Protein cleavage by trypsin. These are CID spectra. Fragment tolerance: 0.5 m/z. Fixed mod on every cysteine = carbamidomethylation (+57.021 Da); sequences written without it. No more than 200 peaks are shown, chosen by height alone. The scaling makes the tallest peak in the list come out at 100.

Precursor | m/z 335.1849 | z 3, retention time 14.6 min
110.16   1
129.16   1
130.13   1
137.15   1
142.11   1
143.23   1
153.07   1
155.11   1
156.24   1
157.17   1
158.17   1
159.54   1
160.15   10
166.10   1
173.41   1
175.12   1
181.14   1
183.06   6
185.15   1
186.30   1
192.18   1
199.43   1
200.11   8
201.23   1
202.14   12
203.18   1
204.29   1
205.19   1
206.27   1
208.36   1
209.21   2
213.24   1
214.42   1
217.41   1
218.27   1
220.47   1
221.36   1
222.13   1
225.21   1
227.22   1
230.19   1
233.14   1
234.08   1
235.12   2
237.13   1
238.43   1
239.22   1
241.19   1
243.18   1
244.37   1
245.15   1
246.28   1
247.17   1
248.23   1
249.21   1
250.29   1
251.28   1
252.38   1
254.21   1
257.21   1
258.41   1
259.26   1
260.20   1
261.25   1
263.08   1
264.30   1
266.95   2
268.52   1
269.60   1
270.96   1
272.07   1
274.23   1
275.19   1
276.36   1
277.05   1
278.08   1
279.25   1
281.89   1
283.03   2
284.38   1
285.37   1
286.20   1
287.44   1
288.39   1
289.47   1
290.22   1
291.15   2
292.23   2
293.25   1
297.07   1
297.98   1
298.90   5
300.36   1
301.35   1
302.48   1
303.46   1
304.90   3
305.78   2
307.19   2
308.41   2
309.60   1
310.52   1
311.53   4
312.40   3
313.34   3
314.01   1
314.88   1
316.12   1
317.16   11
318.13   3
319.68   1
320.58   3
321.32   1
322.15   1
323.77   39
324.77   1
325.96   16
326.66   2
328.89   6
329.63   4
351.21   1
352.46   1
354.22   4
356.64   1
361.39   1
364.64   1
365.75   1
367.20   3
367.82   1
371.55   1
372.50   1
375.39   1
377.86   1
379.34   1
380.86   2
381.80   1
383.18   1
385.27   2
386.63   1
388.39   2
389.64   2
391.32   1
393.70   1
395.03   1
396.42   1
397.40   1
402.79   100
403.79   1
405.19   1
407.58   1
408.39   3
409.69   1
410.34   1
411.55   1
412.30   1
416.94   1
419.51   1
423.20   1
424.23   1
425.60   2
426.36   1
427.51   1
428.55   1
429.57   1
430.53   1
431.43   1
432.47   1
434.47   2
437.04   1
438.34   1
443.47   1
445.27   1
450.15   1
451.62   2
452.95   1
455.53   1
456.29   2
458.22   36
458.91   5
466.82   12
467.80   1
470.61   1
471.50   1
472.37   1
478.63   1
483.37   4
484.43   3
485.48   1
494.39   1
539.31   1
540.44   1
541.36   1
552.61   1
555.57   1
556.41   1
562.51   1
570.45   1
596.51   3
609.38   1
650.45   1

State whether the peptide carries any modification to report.
Yes. Reportable: a heavy SILAC label on K10.

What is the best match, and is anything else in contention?
AQAHIEAGAK(+8.01) - secure, 99%

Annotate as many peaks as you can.
354.22: y4
483.37: y5
596.51: y6
298.90: y6^2
402.79: y8^2
466.82: y9^2
200.11: b2
408.39: b4
325.96: b6^2
209.21: y2-NH3

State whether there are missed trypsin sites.
Zero.

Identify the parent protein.
Glyceraldehyde-3-phosphate dehydrogenase (gapA, P0A038), residues 106 to 115; it is shared, with other genes numbering 10.

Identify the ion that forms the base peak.
The identity of the m/z 402.79 peak is y8^2: the last 8 residues (AHIEAGAK), charge 2+.

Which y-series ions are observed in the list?
y4, y5, y6, y8 and y9.